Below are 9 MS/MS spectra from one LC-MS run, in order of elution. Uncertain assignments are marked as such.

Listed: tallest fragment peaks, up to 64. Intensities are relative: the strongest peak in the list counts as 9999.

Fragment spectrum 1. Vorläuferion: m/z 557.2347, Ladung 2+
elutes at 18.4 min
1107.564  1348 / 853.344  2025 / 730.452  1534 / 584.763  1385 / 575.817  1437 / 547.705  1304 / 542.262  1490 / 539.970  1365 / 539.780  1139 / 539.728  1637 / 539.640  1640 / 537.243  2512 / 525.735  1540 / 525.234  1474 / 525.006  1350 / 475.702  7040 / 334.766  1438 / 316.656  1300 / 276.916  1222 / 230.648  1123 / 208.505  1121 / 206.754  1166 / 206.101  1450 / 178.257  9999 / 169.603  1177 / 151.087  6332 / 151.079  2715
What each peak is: none made
Match: unknown

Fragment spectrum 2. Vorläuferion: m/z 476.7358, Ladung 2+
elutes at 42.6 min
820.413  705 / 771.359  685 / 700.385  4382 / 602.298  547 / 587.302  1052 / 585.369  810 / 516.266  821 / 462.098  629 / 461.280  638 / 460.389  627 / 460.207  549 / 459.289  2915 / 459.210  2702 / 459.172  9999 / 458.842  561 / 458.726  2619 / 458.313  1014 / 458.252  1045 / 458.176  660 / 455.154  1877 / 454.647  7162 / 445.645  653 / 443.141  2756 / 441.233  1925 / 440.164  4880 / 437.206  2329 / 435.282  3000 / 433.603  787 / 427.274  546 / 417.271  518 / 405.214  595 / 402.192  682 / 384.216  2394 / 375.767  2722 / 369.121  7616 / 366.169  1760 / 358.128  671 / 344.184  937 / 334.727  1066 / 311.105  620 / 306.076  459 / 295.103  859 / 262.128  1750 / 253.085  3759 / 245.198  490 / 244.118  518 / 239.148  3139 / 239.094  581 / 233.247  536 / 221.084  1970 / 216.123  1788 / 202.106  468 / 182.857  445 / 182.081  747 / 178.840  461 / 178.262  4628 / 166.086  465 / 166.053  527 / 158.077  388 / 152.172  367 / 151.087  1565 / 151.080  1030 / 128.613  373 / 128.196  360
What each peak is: {"166.053": "y1", "253.085": "y2", "366.169": "y3", "437.206": "y4", "516.266": "b5", "587.302": "b6", "700.385": "b7"}
Match: IATTEALSM[+15.9949] (confidence 0.60)

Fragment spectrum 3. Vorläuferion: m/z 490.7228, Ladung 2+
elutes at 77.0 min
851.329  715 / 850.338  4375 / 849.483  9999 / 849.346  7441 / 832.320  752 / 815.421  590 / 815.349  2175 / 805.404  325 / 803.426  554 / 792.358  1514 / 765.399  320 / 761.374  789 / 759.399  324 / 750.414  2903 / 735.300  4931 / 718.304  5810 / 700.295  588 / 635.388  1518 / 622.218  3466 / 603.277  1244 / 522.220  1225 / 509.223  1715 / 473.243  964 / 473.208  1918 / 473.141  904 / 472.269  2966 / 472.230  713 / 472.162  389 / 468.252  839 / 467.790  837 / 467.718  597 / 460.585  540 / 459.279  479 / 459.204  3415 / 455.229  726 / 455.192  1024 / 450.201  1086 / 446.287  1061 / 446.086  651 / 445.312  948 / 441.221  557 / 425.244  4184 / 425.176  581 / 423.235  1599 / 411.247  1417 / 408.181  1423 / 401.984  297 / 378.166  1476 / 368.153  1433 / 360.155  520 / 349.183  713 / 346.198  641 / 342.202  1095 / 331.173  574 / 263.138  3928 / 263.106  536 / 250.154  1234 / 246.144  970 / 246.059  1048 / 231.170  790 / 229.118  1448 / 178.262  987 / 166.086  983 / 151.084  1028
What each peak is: {"166.086": "y1", "263.138": "y2", "378.166": "y3", "522.220": "y5", "360.155": "b3", "603.277": "b6", "718.304": "b7", "815.349": "b8", "700.295": "b7-H2O"}
Match: DPFVGSDPF (confidence 0.85)

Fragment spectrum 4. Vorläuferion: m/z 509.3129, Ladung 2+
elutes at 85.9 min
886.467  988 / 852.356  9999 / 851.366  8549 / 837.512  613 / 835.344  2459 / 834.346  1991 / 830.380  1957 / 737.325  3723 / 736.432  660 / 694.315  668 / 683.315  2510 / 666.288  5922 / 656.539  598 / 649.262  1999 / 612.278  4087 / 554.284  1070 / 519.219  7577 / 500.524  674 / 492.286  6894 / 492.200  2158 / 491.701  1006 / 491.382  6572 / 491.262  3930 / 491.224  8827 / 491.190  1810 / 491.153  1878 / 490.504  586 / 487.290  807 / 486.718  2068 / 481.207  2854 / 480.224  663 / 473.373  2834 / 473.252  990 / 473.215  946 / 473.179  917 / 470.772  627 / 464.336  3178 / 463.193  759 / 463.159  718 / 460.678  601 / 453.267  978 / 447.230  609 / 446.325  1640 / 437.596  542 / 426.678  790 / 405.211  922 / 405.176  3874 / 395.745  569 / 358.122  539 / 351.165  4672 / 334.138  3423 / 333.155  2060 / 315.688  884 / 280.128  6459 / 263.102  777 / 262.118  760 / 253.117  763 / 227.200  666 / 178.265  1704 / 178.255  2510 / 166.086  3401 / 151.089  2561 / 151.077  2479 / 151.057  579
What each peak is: none made
Match: not identified
Part of the spectrum fits: DAFANFANF, 2+, precursor 508.73. Ions: y1 166.086, y2 280.128, b3 334.138, y3 351.165, b4 405.176, b5 519.219, y5 612.278, b6 666.288, y6 683.315, b7 737.325, y7 830.380, b8 851.366

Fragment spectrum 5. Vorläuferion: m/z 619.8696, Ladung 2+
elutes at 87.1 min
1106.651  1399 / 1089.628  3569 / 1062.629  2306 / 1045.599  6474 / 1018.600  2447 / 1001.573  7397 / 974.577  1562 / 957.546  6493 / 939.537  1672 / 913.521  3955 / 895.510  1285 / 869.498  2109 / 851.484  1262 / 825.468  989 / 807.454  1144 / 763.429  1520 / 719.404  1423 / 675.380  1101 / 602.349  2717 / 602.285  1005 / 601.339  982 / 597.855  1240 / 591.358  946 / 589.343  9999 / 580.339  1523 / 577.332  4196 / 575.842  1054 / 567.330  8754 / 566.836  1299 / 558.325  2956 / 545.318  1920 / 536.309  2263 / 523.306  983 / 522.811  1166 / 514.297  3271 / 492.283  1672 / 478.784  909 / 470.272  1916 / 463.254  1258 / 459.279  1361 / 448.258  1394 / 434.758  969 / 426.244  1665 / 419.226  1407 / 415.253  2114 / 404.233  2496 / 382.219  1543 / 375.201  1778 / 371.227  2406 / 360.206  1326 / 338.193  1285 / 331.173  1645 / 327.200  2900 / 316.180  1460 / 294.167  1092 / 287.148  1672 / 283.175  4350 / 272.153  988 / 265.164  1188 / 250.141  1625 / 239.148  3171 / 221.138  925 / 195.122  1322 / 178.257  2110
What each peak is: none made
Match: no reliable match

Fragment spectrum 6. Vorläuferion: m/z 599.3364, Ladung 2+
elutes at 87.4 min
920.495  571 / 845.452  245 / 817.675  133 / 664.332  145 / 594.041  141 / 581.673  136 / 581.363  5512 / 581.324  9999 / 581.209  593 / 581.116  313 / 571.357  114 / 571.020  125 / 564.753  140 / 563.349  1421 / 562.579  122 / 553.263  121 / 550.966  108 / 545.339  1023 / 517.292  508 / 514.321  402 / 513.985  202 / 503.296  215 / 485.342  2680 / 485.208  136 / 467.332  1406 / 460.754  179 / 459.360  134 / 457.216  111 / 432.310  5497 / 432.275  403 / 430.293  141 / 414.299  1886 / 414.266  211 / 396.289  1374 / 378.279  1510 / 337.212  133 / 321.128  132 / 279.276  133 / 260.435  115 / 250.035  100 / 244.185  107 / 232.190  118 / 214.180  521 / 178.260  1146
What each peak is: none made
Match: no reliable match

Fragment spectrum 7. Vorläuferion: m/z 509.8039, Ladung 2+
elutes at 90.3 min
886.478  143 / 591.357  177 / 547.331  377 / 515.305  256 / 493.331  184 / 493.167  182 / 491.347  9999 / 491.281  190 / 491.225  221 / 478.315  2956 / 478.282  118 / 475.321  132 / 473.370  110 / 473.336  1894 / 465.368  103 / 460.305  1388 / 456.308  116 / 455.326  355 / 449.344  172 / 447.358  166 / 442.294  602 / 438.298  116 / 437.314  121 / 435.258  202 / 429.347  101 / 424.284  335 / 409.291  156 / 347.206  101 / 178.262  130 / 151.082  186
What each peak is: none made
Match: no confident match

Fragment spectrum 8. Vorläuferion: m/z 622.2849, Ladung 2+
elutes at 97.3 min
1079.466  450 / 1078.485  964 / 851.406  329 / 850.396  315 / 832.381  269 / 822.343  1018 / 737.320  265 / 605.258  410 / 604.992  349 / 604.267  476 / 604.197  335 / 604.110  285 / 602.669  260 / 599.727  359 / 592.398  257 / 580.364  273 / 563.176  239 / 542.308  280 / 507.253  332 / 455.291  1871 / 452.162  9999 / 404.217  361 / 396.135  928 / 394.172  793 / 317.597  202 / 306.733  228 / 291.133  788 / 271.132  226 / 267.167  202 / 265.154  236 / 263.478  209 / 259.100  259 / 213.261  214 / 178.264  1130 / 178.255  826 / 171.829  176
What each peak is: none made
Match: none found

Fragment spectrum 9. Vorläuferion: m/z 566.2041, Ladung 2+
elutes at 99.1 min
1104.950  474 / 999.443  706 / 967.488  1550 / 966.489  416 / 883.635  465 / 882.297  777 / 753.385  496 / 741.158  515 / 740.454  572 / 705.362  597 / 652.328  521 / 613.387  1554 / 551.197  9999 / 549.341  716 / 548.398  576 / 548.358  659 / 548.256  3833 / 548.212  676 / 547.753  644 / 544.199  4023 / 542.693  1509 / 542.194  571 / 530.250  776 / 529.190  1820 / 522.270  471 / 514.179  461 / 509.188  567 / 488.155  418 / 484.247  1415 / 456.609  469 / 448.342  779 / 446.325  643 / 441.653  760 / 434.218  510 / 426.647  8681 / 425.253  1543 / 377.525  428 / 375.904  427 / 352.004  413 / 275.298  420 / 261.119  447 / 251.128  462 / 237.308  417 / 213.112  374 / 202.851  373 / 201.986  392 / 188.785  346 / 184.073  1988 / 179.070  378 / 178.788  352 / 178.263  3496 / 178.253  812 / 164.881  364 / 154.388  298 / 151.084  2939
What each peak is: none made
Match: unknown

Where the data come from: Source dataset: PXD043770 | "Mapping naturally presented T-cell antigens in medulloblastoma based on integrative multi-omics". The biological material was derived from Homo sapiens. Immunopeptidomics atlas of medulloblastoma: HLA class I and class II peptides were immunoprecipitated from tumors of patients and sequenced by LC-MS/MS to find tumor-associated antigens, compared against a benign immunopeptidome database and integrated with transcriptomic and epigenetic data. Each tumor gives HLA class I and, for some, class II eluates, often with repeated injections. These peptides were analyzed without prior protease digestion. How were the spectra acquired? On Orbitrap Fusion Lumos, using CID.